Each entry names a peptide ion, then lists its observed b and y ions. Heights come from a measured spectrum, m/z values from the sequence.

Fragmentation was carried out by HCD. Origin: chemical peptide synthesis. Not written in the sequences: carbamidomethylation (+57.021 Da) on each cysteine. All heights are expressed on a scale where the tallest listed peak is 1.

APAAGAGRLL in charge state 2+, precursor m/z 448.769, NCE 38
169.097 -> 0.690 [b2]
240.134 -> 0.290 [b3]
245.186 -> 0.030 [y2]
311.171 -> 0.020 [b4]
368.193 -> 0.020 [b5]
401.287 -> 0.010 [y3]
458.309 -> 0.090 [y4]
529.346 -> 0.100 [y5]
586.367 -> 0.580 [y6]
657.404 -> 0.870 [y7]
728.441 -> 1.000 [y8]
825.494 -> 0.060 [y9]

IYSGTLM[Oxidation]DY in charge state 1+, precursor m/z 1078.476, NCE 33
182.081 -> 0.050 [y1]
277.155 -> 0.350 [b2]
297.108 -> 0.060 [y2]
364.187 -> 0.090 [b3]
444.144 -> 1.000 [y3]
522.256 -> 0.320 [b5]
557.228 -> 0.340 [y4]
635.340 -> 0.140 [b6]
802.329 -> 0.130 [y7]

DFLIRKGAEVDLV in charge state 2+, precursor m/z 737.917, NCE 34
118.086 -> 0.030 [y1]
231.170 -> 0.150 [y2]
263.103 -> 0.470 [b2]
346.197 -> 0.010 [y3]
376.187 -> 0.230 [b3]
451.266 -> 0.030 [b8^2]
489.271 -> 0.020 [b4]
515.788 -> 0.140 [b9^2]
550.327 -> 0.030 [y10^2]
565.322 -> 0.210 [b10^2]
606.869 -> 0.020 [y11^2]
622.835 -> 1.000 [b11^2]
645.372 -> 0.090 [b5]
679.377 -> 0.110 [b12^2]
680.403 -> 0.040 [y12^2]
773.467 -> 0.060 [b6]
830.488 -> 0.040 [b7]
901.525 -> 0.050 [b8]
986.563 -> 0.040 [y9]
1030.568 -> 0.150 [b9]
1099.647 -> 0.040 [y10]
1129.636 -> 0.070 [b10]
1212.731 -> 0.020 [y11]
1244.663 -> 0.120 [b11]

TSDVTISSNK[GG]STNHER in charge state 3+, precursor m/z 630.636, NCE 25
175.119 -> 0.020 [y1]
189.087 -> 0.130 [b2]
304.114 -> 0.230 [b3]
403.182 -> 0.090 [b4]
504.230 -> 0.050 [b5]
593.782 -> 0.100 [y9^2]
637.298 -> 0.450 [y10^2]
693.840 -> 0.340 [y11^2]
743.343 -> 0.030 [y6]
744.363 -> 1.000 [y12^2]
793.898 -> 0.260 [y13^2]
851.411 -> 0.700 [y14^2]
894.927 -> 0.140 [y15^2]

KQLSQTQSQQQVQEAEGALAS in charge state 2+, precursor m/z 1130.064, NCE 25
177.087 -> 0.020 [y2]
257.161 -> 0.030 [b2]
290.171 -> 0.030 [y3]
370.245 -> 0.110 [b3]
418.230 -> 0.040 [y5]
457.277 -> 0.040 [b4]
547.272 -> 0.140 [y6]
585.336 -> 0.130 [b5]
618.309 -> 0.150 [y7]
643.328 -> 0.030 [b11^2]
686.383 -> 0.110 [b6]
692.863 -> 0.040 [b12^2]
747.352 -> 0.080 [y8]
756.892 -> 0.090 [b13^2]
814.442 -> 0.240 [b7]
821.413 -> 0.190 [b14^2]
856.932 -> 0.140 [b15^2]
875.411 -> 0.220 [y9]
901.474 -> 0.100 [b8]
921.453 -> 0.430 [b16^2]
949.964 -> 0.400 [b17^2]
974.479 -> 0.050 [y10]
985.482 -> 1.000 [b18^2]
1029.532 -> 0.200 [b9]
1042.024 -> 0.580 [b19^2]
1077.543 -> 0.560 [b20^2]
1102.537 -> 0.050 [y11]
1157.591 -> 0.190 [b10]
1230.596 -> 0.050 [y12]
1285.650 -> 0.130 [b11]
1384.718 -> 0.260 [b12]
1512.776 -> 0.060 [b13]

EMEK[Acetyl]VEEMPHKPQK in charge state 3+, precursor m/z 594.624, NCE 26
147.113 -> 0.050 [y1]
261.090 -> 0.060 [b2]
319.193 -> 0.030 [y5^2]
367.719 -> 0.130 [y6^2]
372.224 -> 0.130 [y3]
390.133 -> 0.020 [b3]
433.239 -> 0.120 [y7^2]
497.761 -> 0.140 [y8^2]
500.319 -> 0.040 [y4]
560.238 -> 0.020 [b4]
562.282 -> 0.770 [y9^2]
611.816 -> 1.000 [y10^2]
637.378 -> 0.020 [y5]
696.869 -> 0.440 [y11^2]
734.431 -> 0.200 [y6]
761.390 -> 0.490 [y12^2]
788.349 -> 0.020 [b6]
818.379 -> 0.010 [b13^2]
826.910 -> 0.040 [y13^2]
865.471 -> 0.040 [y7]
917.392 -> 0.010 [b7]
994.514 -> 0.030 [y8]
1123.556 -> 0.040 [y9]
1222.625 -> 0.010 [y10]

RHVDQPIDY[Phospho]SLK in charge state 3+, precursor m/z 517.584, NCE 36
147.113 -> 0.150 [y1]
147.587 -> 0.050 [b2^2]
197.121 -> 0.040 [b3^2]
254.635 -> 0.420 [b4^2]
260.197 -> 0.070 [y2]
294.167 -> 0.360 [b2]
318.664 -> 0.310 [b5^2]
347.229 -> 0.120 [y3]
367.191 -> 0.040 [b6^2]
393.236 -> 0.160 [b3]
458.215 -> 0.140 [y7^2]
508.263 -> 1.000 [b4]
590.259 -> 0.240 [y4]
636.321 -> 0.740 [b5]
705.286 -> 0.680 [y5]
818.370 -> 0.270 [y6]
915.422 -> 0.280 [y7]